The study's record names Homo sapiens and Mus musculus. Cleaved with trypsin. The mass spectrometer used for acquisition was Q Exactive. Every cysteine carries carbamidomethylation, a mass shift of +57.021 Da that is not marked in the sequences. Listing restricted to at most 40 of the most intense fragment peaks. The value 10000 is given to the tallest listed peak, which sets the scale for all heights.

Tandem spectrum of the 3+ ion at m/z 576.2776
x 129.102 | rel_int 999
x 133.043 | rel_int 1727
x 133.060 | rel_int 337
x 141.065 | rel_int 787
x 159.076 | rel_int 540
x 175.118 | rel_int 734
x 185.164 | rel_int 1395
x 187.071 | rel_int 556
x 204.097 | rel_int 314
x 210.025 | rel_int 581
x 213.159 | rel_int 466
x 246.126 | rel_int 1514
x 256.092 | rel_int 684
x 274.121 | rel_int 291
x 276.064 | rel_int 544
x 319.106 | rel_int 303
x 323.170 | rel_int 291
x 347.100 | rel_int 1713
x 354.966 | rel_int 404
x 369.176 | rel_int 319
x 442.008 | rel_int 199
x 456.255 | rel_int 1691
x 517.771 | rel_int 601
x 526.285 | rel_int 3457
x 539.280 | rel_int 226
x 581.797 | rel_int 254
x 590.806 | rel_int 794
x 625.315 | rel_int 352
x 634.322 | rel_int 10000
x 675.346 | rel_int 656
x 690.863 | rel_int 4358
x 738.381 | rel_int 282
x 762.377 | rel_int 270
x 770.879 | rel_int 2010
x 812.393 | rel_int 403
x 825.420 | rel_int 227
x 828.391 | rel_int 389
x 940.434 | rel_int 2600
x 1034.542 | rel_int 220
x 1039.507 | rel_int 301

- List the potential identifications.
  ADCISEPVNREPPSR - high

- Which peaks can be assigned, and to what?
  imm(C(cam)) at 133.043; a(2) at 159.076; y(1) at 175.118; b(2) at 187.071; internal-CI-CO at 246.126; internal-CI at 274.121; internal-DC at 276.064; a(3) at 319.106; b(3) at 347.100; y(4) at 456.255; y(9)-NH3^2 at 517.771; y(9)^2 at 526.285; y(10)-H2O^2 at 581.797; y(10)^2 at 590.806; y(11)-H2O^2 at 625.315; y(11)^2 at 634.322; y(12)^2 at 690.863; y(13)^2 at 770.879; y(14)^2 at 828.391; y(9)-NH3 at 1034.542

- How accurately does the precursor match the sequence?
  theoretical_mz=576.2774; error=+0.3 ppm.

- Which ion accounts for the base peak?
  That peak, m/z 634.322, is y(11)^2: the last 11 residues (SEPVNREPPSR), charge 2+.